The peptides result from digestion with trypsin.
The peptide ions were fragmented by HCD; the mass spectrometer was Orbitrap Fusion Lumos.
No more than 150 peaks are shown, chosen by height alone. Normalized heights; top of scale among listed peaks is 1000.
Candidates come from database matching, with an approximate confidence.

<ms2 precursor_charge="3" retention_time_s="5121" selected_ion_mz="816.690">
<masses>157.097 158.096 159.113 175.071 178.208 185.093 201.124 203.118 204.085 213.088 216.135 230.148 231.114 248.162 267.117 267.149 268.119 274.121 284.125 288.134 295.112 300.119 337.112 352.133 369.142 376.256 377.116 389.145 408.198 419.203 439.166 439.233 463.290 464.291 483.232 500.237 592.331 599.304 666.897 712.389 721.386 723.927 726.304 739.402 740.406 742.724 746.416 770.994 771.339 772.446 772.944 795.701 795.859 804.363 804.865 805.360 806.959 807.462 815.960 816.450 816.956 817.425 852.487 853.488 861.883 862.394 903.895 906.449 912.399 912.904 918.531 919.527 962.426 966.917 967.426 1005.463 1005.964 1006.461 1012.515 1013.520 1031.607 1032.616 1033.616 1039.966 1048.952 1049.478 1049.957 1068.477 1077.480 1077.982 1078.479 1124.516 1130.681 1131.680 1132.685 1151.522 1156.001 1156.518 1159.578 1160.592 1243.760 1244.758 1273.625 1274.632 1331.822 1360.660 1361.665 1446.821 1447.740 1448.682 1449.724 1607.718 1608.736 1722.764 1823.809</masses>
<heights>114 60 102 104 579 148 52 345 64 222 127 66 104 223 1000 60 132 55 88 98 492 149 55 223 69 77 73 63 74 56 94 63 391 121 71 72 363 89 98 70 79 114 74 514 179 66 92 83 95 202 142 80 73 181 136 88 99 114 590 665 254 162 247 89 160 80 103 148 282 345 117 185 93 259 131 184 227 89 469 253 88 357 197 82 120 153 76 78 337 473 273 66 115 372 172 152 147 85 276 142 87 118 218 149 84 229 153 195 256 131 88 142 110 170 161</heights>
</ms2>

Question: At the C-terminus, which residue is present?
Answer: That is lysine (K).

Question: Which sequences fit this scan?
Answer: M[Oxidation]FGSSVTDC[Carbamidomethyl]SSNFC[Carbamidomethyl]LFESKTK, near certain, 99%

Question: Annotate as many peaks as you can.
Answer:
int. SS 175.071
int. VT 201.124
int. SK 216.135
y2-18 230.148
b2-64 231.114
y2 248.162
a2 267.117
a2 isotope 268.119
int. C[Carbamidomethyl]L 274.121
b3-64 288.134
b2 295.112
b3 352.133
y3 376.256
int. TDC[Carbamidomethyl] 377.116
b4 439.166
y4 463.290
y4 isotope 464.291
y5 592.331
y6-18 721.386
b7 726.304
y6 739.402
y6 isotope 740.406
y13-17^2 795.859
y13^2 804.363
y13^2 isotope 804.865
y13^2 2nd isotope 805.360
y7 852.487
y7 isotope 853.488
y14^2 861.883
y15-17^2 903.895
y15^2 912.399
y15^2 isotope 912.904
y17^2 1005.463
y17^2 isotope 1005.964
y17^2 2nd isotope 1006.461
y8 1012.515
y8 isotope 1013.520
y18-18^2 1039.966
y19-18^2 1068.477
y19^2 1077.480
y19^2 isotope 1077.982
y19^2 2nd isotope 1078.479
y9 1159.578
y10 1273.625
y10 isotope 1274.632
y11 1360.660
y11 isotope 1361.665
y13 1607.718
y14 1722.764
y15 1823.809

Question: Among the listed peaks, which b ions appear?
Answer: b2, b3, b4 and b7.

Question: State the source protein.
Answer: Serotransferrin (TF, F7DHR8), residues 626 to 646; it is shared, with other genes numbering 1.

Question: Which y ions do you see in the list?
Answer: y2, y3, y4, y5, y6, y7, y8, y9, y10, y11, y13, y14, y15, y17 and y19.